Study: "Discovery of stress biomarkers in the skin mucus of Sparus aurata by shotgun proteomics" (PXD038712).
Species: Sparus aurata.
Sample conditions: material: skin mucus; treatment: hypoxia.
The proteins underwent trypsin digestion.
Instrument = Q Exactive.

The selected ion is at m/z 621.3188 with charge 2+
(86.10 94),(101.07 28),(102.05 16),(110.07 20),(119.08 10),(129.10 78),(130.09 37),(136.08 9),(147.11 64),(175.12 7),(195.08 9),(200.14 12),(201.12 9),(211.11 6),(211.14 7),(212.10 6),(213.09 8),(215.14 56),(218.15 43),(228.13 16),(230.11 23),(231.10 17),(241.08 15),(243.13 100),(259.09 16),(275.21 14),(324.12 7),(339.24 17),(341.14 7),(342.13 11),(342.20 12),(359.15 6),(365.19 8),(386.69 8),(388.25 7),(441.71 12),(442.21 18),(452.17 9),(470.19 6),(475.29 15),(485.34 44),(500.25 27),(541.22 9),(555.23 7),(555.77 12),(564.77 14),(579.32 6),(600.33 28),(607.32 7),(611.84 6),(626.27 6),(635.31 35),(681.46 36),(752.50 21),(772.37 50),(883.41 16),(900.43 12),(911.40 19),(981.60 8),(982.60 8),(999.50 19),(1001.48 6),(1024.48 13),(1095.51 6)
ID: LEVQHC(+57.02)SGIAK (prob. 0.99)
Formula: C52H88N16O17S
Calculated mass: 1240.6234 Da
Mass error: -0.3 ppm
Intensity explained: 70%
Bonds covered: 10 of 10
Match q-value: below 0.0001
Species: Sparus aurata
Precursor neutral mass: 1240.623 Da
Fragment ions: Imm-L/I (86.10), Imm-Q (101.07), Imm-E (102.05), Imm-H (110.07), y1-H2O (129.10), y1-NH3 (130.09), y1 (147.11), y2-H2O (200.14), y2-NH3 (201.12), a2 (215.14), y2 (218.15), int VQ (228.13), b2 (243.13), b3 (342.20), int VQH (365.19), y7^2 (386.69), y4 (388.25), y8-H2O^2 (441.71), y8-NH3^2 (442.21), y5 (475.29), y9^2 (500.25), y10-H2O^2 (555.77), y10^2 (564.77), a5 (579.32), b5 (607.32), y6 (635.31), y7 (772.37), y8-NH3 (883.41), y8 (900.43), b8 (911.40), y9 (999.50), b9 (1024.48), b10 (1095.51)
Likely also present: EETQAPVPLKK [z=2] - b2 (259.09), y2 (275.21), y4 (485.34), y6 (681.46), y7 (752.50), y9 (981.60)